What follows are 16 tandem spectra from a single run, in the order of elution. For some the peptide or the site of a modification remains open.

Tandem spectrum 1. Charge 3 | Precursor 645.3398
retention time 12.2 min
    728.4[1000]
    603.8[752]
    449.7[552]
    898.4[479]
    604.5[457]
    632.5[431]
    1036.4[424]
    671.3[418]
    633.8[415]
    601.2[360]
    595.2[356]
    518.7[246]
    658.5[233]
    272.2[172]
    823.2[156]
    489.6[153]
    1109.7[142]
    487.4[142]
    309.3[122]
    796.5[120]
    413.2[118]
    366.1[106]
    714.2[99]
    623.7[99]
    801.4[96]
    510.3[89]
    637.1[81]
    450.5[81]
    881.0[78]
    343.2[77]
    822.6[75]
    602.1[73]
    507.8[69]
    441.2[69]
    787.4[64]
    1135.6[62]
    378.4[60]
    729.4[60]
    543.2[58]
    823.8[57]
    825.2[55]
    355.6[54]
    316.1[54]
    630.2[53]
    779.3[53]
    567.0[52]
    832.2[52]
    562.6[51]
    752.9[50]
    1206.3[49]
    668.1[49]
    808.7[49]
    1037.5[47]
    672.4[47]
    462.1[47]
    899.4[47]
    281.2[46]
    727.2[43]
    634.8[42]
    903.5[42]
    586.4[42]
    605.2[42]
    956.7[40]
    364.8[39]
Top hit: (tmt)-QAGGGAGPPNPSLNGSAPR 0.99
Calculated mass: 1932.9969 Da | Backbone bonds with an ion: 12 of 18 | Protein: SHC-transforming protein 1 (Shc1, P98083) | Protein's organism: Mus musculus
Peaks accounted for:
272.2  y2
343.2  y3
413.2  y4-NH3 or b8++
449.7  y9++
487.4  y5
518.7  b10++
543.2  b4
601.2  y6
602.1  y6 13C
603.8  y12++
623.7  y13-H2O++ or y13-NH3++
632.5  y13++
658.5  b13-H2O++
671.3  b6
672.4  b6 13C
714.2  y7
728.4  b7
729.4  b7 13C
752.9  b15++
787.4  b16-H2O++
796.5  b16++
801.4  y8
823.2  b17-H2O++
898.4  y9
899.4  y9 13C
1036.4  b10
1037.5  b10 13C
1109.7  y11

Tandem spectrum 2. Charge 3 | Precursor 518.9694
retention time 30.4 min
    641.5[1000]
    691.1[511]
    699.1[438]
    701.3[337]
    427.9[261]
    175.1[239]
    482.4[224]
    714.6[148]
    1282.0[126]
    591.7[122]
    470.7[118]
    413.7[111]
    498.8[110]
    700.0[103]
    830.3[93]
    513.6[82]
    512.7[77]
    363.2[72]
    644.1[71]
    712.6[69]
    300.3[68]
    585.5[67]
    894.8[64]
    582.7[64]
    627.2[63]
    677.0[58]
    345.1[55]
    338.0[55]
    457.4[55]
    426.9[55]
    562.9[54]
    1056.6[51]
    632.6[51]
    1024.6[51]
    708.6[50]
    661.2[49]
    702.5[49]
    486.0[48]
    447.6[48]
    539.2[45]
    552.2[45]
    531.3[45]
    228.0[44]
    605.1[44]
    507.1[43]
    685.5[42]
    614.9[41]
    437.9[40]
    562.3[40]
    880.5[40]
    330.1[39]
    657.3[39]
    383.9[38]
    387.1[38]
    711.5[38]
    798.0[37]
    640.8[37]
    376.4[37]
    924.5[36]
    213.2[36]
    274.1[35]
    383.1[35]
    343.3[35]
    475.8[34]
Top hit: (tmt)-LRPEEGIWAVR 0.99
Calculated mass: 1553.8881 Da | Backbone bonds with an ion: 8 of 10 | Protein: Tripartite motif-containing protein 10 (Trim10, Q9WUH5) | Protein's organism: Mus musculus
Peaks accounted for:
175.1  y1
274.1  y2
343.3  b1
345.1  y3
363.2  b4++
427.9  b5++
482.4  b2-NH3
512.7  b7++
531.3  y4
641.5  b9++
691.1  b10++
701.3  y6
702.5  y6 13C
830.3  y7
1024.6  b7
1056.6  y9

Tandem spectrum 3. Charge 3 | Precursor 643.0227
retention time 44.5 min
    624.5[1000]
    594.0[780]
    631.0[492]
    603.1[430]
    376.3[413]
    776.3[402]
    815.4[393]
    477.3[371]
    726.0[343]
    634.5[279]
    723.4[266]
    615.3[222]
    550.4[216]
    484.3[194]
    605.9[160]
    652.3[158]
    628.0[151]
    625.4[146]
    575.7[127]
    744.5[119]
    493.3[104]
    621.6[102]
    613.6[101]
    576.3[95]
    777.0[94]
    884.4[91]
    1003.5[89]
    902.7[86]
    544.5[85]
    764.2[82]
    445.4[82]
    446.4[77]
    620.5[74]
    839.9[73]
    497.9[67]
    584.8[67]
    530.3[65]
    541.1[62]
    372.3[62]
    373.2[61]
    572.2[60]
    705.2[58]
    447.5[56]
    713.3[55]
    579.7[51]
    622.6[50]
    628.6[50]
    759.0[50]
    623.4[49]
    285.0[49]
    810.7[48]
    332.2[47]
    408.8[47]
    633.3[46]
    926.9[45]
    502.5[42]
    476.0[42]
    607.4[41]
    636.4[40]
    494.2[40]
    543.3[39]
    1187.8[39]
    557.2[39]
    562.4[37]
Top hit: (tmt)-LSDQAASTNSVFTK(tmt) 0.99
Calculated mass: 1926.0464 Da | Backbone bonds with an ion: 9 of 13 | Protein: Tax1-binding protein 1 homolog (Tax1bp1, Q3UKC1) | Protein's organism: Mus musculus
Peaks accounted for:
376.3  y1
477.3  y2
493.3  b8-H2O++
502.5  b8++
550.4  b9-H2O++
594.0  b10-H2O++
603.1  b10++
607.4  y3-NH3
624.5  y3
625.4  y3 13C
628.0  y10++
652.3  b11++
723.4  y4
726.0  b12++
744.5  b5
776.3  b13++
815.4  b6
884.4  b7-H2O
902.7  b7
1003.5  b8

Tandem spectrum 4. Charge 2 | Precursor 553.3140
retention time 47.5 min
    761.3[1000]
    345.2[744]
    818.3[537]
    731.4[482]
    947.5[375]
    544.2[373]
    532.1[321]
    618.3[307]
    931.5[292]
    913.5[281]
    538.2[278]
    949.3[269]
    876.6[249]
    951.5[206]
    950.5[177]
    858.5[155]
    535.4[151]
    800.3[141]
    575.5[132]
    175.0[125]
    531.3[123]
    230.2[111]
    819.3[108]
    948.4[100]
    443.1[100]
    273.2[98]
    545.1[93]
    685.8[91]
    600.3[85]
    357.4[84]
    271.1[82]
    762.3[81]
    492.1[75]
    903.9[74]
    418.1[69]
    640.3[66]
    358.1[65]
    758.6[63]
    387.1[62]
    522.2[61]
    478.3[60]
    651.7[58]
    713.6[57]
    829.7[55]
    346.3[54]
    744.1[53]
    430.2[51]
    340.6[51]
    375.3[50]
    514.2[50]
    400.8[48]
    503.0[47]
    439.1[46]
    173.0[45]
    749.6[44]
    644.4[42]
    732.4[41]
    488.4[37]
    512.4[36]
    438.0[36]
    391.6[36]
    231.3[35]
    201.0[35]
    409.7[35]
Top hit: (tmt)-DWSLSLR 0.99
Calculated mass: 1104.6130 Da | Backbone bonds with an ion: 6 of 6 | Protein: Spermatogenesis-associated protein 13 (Spata13, Q5DU57) | Protein's organism: Mus musculus
Peaks accounted for:
175.0  y1
271.1  y2-NH3
345.2  b1
358.1  y3-NH3
375.3  y3
488.4  y4
531.3  b2
544.2  parent-H2O++
575.5  y5
600.3  b3-H2O
618.3  b3
731.4  b4
732.4  b4 13C
761.3  y6
762.3  y6 13C
800.3  b5-H2O
818.3  b5
819.3  b5 13C
913.5  b6-H2O
931.5  b6

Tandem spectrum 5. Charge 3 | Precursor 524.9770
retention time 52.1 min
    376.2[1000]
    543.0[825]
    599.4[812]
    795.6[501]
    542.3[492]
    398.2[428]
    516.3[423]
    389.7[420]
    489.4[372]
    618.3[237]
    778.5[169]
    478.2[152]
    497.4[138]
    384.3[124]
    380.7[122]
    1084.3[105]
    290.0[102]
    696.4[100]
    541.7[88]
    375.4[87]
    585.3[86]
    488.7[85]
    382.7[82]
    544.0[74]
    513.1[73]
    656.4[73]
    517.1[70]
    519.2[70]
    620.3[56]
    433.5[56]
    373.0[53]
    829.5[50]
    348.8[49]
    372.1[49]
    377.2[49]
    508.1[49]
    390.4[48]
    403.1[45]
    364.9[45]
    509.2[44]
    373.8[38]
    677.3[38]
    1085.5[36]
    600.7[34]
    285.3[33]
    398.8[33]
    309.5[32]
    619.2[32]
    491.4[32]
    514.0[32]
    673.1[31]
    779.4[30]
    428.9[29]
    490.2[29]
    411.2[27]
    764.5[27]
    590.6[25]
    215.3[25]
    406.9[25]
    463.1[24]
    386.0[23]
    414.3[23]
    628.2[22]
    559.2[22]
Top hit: (tmt)-AGALPGVC(cam)EIK(tmt) 0.99
Calculated mass: 1571.9111 Da | Backbone bonds with an ion: 6 of 10
Peaks accounted for:
348.8  b6++
376.2  y1
377.2  y1 13C
389.7  y4++ or b7-H2O++
398.2  b7++
411.2  b3-H2O
478.2  b8++
489.4  y2
490.2  y2 13C
516.3  y7++
542.3  b4
543.0  b9++
599.4  b10++
618.3  y3
619.2  y3 13C
696.4  b6
778.5  y4
779.4  y4 13C
795.6  b7
1084.3  b9
1085.5  b9 13C

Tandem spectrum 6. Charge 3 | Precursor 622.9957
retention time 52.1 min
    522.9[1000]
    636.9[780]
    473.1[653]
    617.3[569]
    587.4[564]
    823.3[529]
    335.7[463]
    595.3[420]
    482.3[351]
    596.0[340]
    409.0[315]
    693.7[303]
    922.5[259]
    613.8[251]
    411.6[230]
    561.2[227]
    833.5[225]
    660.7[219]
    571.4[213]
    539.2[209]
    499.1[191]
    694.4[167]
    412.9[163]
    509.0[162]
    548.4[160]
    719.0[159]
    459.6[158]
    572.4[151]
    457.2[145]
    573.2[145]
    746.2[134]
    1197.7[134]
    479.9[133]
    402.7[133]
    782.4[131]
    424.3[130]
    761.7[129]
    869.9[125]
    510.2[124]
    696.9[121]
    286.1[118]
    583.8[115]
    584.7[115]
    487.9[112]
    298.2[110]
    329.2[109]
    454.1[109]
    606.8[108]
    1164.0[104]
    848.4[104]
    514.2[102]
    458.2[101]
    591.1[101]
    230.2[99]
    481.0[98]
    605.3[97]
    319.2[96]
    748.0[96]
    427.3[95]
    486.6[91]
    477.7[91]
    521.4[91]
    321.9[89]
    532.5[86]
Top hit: (tmt)-GHM(ox)VFQVEVLYSGR 0.99
Calculated mass: 1865.9661 Da | Backbone bonds with an ion: 9 of 13 | Protein: Sorting nexin 22 (Snx22, Q8C084) | Protein's organism: Mus musculus
Peaks accounted for:
286.1  b3++
298.2  y5++
319.2  y3
335.7  b4++
424.3  b2
473.1  b6++
482.3  y4
522.9  b7++
571.4  b3
587.4  b8++
595.3  y5
617.3  parent-H2O+++
636.9  b9++
693.7  b10++
694.4  y6
823.3  y7
922.5  y8
1197.7  y10

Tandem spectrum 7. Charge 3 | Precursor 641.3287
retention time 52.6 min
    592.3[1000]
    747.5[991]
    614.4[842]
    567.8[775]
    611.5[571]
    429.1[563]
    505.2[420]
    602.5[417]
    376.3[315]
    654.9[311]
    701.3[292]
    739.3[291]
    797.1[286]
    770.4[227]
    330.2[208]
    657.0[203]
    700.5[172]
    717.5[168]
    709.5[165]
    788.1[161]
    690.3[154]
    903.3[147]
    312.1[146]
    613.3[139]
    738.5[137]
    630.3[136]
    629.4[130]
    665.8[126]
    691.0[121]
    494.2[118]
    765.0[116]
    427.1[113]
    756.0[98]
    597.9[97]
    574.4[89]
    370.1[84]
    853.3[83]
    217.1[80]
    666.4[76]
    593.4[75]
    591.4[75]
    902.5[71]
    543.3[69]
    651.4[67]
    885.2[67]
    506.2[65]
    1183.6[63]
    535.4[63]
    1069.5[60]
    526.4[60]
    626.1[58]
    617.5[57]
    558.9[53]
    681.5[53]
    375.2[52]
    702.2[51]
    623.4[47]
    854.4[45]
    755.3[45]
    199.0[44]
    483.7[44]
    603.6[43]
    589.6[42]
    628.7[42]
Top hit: (ac)-ASEVNASSPALNFSEK(tmt) 0.99
Calculated mass: 1920.9632 Da | Backbone bonds with an ion: 13 of 15 | Protein: Isoform 2 of Tubulin-specific chaperone cofactor E-like protein (Tbcel, Q8C5W3-2) | Protein's organism: Mus musculus
Peaks accounted for:
312.1  b3-H2O
330.2  b3
370.1  y4++
376.3  y1
429.1  b4
483.7  y6++
505.2  y2
506.2  y2 13C
535.4  b11++
543.3  b5
558.9  y8-H2O++
567.8  y8++
592.3  y3
593.4  y3 13C
611.5  y9++
614.4  b6
654.9  y10++
657.0  b13-H2O++
665.8  b13++
690.3  y11++
700.5  b14-H2O++
701.3  b7
702.2  b7 13C
709.5  b14++
738.5  y12-H2O++
739.3  y4
747.5  y12++
765.0  b15-H2O++
770.4  b8-H2O
788.1  b8 or y13-H2O++
797.1  y13++
853.3  y5
854.4  y5 13C
885.2  b9
1069.5  b11
1183.6  b12

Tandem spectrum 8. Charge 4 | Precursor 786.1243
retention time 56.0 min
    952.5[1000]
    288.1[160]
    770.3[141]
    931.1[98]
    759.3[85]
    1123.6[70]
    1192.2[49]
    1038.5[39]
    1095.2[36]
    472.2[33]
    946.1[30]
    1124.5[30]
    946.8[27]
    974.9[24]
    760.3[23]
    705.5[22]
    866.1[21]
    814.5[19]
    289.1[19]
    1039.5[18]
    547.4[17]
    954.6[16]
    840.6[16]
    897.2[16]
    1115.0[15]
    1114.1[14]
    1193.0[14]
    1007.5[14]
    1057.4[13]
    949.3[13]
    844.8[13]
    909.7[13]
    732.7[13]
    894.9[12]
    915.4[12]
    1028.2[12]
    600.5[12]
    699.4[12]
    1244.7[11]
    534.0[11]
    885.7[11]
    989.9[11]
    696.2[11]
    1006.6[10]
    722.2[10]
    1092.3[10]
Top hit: (tmt)-QNQVDTLTDM(ox)AAHFEEIGHPDSGDIR 0.99
Calculated mass: 3140.4672 Da | Backbone bonds with an ion: 7 of 25 | Protein: Spectrin alpha chain, erythrocytic 1 (Spta1, P08032) | Protein's organism: Mus musculus
Peaks accounted for:
288.1  y2
472.2  b2
705.5  y19+++
759.3  y7
760.3  y7 13C
952.5  b24+++
1038.5  b16++
1095.2  b17++
1123.6  b18++
1192.2  b19++

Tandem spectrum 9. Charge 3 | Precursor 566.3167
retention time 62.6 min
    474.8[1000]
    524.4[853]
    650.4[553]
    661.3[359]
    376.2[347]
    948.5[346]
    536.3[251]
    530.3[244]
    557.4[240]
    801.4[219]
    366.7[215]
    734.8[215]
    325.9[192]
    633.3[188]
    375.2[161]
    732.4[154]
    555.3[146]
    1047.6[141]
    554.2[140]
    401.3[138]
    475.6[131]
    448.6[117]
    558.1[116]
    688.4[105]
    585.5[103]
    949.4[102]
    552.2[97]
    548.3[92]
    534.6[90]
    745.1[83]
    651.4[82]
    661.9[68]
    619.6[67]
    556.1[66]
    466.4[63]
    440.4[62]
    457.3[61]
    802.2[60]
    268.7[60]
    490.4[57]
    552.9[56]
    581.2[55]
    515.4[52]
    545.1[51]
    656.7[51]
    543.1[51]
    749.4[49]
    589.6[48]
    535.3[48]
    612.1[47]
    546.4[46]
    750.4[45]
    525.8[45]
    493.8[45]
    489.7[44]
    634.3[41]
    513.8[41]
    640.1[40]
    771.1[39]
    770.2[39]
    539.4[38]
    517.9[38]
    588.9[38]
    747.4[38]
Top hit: (tmt)-TVEELFVNC(cam)K(tmt) 0.99
Calculated mass: 1695.9271 Da | Backbone bonds with an ion: 6 of 9
Peaks accounted for:
268.7  y2++
325.9  y3++
375.2  y4++
376.2  y1
401.3  b5++
448.6  y5++
474.8  b6++
524.4  b7++
536.3  y2
633.3  y3-NH3
650.4  y3
651.4  y3 13C
661.3  b9++
688.4  b4
732.4  y4-NH3
749.4  y4
801.4  b5
802.2  b5 13C
948.5  b6
949.4  b6 13C
1047.6  b7

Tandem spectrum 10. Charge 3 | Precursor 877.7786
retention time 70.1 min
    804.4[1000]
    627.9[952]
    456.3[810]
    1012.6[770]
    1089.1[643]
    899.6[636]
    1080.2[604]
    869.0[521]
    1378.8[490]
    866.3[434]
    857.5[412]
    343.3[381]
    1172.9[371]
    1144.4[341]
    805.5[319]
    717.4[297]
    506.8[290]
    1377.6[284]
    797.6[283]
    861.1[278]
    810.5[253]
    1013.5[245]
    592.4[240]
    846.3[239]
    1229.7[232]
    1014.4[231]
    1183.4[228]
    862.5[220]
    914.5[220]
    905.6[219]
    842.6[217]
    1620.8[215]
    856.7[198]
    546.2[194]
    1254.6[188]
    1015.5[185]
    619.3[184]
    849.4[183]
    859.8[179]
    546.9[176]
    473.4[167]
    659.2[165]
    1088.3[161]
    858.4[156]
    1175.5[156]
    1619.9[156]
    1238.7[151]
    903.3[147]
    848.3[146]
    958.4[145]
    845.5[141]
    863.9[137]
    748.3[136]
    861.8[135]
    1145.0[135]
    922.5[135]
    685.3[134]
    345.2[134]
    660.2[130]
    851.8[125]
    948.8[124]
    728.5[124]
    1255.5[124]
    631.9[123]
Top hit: (tmt)-ILPGC(cam)EIYSDAGNHASMIQGIR 0.50; or (tmt)-LLPGC(cam)EIYSDAGNHASMIQGIR 0.50
The sequence fits with Ile and with Leu.
Peaks accounted for under the best match:
343.3  b1
345.2  y3
456.3  b2
473.4  y4
506.8  y9++ or b7++
592.4  y11++ or b4-H2O
627.9  y12++
685.3  y13++
717.4  y6
804.4  y7
805.5  y7 13C
810.5  y15++ or b13++
857.5  y8-H2O
858.4  y8-H2O 13C
899.6  b6
905.6  b15-H2O++
914.5  b15++
922.5  y17-H2O++
958.4  b16++
1012.6  y9 or b7
1080.2  b18++
1144.4  b19++
1145.0  y21++
1172.9  b20++
1254.6  y12
1255.5  y12 13C
1377.6  b10
1619.9  y15 or b13

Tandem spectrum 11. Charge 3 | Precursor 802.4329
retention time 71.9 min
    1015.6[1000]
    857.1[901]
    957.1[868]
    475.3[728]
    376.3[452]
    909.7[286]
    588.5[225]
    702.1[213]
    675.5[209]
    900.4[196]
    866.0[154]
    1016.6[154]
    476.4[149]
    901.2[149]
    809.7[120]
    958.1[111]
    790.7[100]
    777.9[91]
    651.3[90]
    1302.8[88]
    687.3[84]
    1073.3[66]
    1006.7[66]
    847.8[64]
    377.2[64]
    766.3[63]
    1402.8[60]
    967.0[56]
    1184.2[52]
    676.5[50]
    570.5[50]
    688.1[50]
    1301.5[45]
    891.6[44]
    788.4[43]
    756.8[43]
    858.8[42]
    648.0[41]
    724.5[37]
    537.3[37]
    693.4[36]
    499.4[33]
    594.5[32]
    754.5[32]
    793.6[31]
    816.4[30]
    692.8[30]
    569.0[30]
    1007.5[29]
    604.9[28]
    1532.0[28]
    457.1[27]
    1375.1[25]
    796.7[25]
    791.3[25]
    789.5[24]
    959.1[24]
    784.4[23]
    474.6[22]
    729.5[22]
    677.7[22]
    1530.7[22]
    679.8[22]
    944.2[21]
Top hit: (tmt)-DNEVEQEDLTQSLSLVK(tmt) 0.99
Calculated mass: 2404.2739 Da | Backbone bonds with an ion: 10 of 16 | Protein: A-kinase anchor protein 13 (Akap13, E9Q394) | Protein's organism: Mus musculus
Peaks accounted for:
376.3  y1
377.2  y1 13C
475.3  y2
476.4  y2 13C
570.5  y3-H2O
588.5  y3
651.3  b9++
675.5  y4
676.5  y4 13C
687.3  b4
692.8  b10-H2O++
702.1  b10++
756.8  b11-H2O++
809.7  b12++
816.4  b5
857.1  b13-H2O++
866.0  b13++
900.4  b14-H2O++ or y14-H2O++
909.7  y14++ or b14++
957.1  b15-H2O++
1015.6  b16++
1301.5  b9
1402.8  b10
1530.7  b11

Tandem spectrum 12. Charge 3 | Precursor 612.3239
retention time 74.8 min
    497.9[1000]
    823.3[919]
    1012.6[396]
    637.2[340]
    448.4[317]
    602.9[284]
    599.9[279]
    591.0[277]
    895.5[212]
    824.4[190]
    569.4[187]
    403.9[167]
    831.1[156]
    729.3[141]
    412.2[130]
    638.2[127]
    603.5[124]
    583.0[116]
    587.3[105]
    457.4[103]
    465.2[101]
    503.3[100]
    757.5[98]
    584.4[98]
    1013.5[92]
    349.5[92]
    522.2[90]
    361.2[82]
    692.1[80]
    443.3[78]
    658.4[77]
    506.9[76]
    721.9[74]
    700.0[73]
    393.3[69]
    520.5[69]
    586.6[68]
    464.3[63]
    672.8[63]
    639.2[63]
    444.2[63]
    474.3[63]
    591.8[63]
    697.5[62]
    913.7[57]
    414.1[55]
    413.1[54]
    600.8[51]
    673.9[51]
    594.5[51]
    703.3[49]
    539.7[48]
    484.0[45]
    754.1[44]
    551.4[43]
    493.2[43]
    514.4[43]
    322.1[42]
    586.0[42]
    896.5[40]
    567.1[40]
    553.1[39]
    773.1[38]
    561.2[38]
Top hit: (tmt)-LLIQESVWDEAM(ox)R 0.99
Calculated mass: 1833.9498 Da | Backbone bonds with an ion: 9 of 12
Peaks accounted for:
322.1  y2
393.3  y3
412.2  y6++
448.4  b6-H2O++
457.4  b6++
497.9  b7-H2O++
506.9  b7++
522.2  y4
551.4  b3-H2O
569.4  b3
591.0  b8-H2O++
599.9  b8++
637.2  y5
638.2  y5 13C
697.5  b4
721.9  b10++
757.5  b11++
823.3  y6
824.4  y6 13C
831.1  b12++
895.5  b6-H2O
913.7  b6
1012.6  b7
1013.5  b7 13C

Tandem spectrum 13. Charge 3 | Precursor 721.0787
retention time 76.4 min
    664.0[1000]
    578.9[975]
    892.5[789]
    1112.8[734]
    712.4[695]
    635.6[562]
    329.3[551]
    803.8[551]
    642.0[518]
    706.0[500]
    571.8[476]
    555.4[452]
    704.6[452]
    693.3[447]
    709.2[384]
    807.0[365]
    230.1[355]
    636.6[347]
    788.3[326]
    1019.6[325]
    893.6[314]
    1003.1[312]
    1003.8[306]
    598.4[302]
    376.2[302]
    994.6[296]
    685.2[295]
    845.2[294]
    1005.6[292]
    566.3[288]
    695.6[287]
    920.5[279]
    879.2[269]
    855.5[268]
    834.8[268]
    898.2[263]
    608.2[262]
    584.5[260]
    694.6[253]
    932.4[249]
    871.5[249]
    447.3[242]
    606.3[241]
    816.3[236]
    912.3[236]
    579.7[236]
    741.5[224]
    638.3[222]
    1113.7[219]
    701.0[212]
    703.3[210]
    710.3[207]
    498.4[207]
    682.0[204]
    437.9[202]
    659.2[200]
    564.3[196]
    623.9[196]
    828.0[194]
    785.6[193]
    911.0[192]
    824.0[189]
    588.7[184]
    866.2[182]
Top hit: (tmt)-TFQNSLVHLGLNTMK(tmt) 0.99
Calculated mass: 2160.2131 Da | Backbone bonds with an ion: 9 of 14 | Protein: ATPase family gene 2 protein homolog A (Afg2a, Q3UMC0) | Protein's organism: Mus musculus
Peaks accounted for:
376.2  y1
571.8  y8++
578.9  b8++
606.3  b3
608.2  y3
635.6  b9++
664.0  b10++
703.3  b4-NH3
828.0  b13++
892.5  y6
920.5  b6
1005.6  y7
1019.6  b7

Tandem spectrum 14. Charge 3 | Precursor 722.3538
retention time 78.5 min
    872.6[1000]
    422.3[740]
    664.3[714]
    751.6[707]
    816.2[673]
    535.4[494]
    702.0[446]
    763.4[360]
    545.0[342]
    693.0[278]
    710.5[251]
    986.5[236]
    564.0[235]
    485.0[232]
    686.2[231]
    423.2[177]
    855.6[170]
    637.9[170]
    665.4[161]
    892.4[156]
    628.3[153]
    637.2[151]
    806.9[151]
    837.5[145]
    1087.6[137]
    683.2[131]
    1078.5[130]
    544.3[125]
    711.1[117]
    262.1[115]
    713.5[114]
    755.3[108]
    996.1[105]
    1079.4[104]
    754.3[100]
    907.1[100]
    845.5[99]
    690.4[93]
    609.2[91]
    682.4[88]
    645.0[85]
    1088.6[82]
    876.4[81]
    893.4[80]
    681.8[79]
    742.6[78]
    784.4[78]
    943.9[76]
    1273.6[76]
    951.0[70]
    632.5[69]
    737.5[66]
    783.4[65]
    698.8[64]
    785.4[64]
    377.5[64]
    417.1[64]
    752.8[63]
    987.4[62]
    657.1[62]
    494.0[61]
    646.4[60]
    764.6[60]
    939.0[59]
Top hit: (tmt)-FTYLTMTGEEVELC(cam)SR 0.99
Calculated mass: 2164.0383 Da | Backbone bonds with an ion: 10 of 15
Peaks accounted for:
262.1  y2
422.3  y3
423.2  y3 13C
535.4  y4
564.0  b8-H2O++
628.3  b9-H2O++
646.4  y5-H2O
664.3  y5
665.4  y5 13C
693.0  b10-H2O++
702.0  b10++
742.6  b11-H2O++
751.6  b11++
763.4  y6
764.6  y6 13C
806.9  b12-H2O++
816.2  b12++
837.5  b5-H2O
855.6  b5
872.6  b13++
892.4  y7
893.4  y7 13C
986.5  b6
987.4  b6 13C
996.1  b15++
1078.5  y9
1079.4  y9 13C
1087.6  b7
1088.6  b7 13C
1273.6  b9

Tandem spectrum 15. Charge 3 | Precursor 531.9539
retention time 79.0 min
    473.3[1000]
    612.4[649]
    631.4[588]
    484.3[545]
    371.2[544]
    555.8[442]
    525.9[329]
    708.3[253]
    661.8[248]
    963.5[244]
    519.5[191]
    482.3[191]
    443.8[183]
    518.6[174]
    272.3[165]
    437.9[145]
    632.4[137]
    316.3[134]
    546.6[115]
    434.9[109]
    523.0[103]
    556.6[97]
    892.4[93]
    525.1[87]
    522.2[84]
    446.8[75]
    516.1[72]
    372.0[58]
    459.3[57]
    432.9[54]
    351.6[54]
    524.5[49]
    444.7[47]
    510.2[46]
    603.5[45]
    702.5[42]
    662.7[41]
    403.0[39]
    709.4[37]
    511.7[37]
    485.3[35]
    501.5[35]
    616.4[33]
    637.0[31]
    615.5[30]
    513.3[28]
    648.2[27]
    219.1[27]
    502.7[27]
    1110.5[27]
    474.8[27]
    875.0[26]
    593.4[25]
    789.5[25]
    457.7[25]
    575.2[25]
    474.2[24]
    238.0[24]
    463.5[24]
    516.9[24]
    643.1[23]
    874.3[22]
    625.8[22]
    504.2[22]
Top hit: (tmt)-ESFDPSAFLVPR 0.99
Calculated mass: 1592.8401 Da | Backbone bonds with an ion: 8 of 11
Peaks accounted for:
272.3  y2
316.3  y5++
351.6  y6++
371.2  y3
372.0  y3 13C
434.9  y8-H2O++
437.9  b6-H2O++
443.8  y8++
446.8  b6++
473.3  b7-H2O++
482.3  b7++
484.3  y4
485.3  y4 13C
525.9  parent-H2O+++
555.8  b8++
593.4  b3
612.4  b9++
631.4  y5
632.4  y5 13C
661.8  b10++
702.5  y6
708.3  b4
709.4  b4 13C
789.5  y7
892.4  b6
963.5  b7
1110.5  b8

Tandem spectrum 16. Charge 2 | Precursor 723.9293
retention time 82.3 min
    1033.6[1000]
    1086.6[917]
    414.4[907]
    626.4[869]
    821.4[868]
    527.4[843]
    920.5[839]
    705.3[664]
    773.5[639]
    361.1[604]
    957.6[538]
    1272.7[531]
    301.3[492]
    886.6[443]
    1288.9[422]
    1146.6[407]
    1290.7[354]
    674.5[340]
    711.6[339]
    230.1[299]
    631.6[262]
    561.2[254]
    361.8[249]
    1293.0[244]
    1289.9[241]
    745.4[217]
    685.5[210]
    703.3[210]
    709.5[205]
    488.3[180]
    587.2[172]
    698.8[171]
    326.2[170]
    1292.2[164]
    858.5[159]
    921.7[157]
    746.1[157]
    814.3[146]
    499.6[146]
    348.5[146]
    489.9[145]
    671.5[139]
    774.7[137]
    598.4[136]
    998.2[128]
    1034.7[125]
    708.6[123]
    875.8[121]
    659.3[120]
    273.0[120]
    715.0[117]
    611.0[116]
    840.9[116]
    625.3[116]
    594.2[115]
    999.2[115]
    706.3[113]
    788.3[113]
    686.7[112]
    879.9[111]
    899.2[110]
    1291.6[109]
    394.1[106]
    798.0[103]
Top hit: (tmt)-ALLVFLAEGER 0.99
Calculated mass: 1445.8445 Da | Backbone bonds with an ion: 9 of 10
Peaks accounted for:
301.3  b1
361.1  y3
414.4  b2
527.4  b3
561.2  y5
598.4  a4
626.4  b4
674.5  y6
715.0  parent-H2O++
773.5  b5
774.7  b5 13C
821.4  y7
886.6  b6
920.5  y8
921.7  y8 13C
957.6  b7
1033.6  y9
1034.7  y9 13C
1086.6  b8
1146.6  y10
1272.7  b10

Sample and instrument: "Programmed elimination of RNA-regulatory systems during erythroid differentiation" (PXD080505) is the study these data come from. The study covers Homo sapiens and Mus musculus. The sample: material: sorted blood reticulocytes; method: TMT multiplexed, SPS-MS3 with FAIMS; fraction: BPRP fraction 09. The digest was prepared with trypsin. Peptide fragmentation: CID. Fragment tolerance: 0.5 m/z.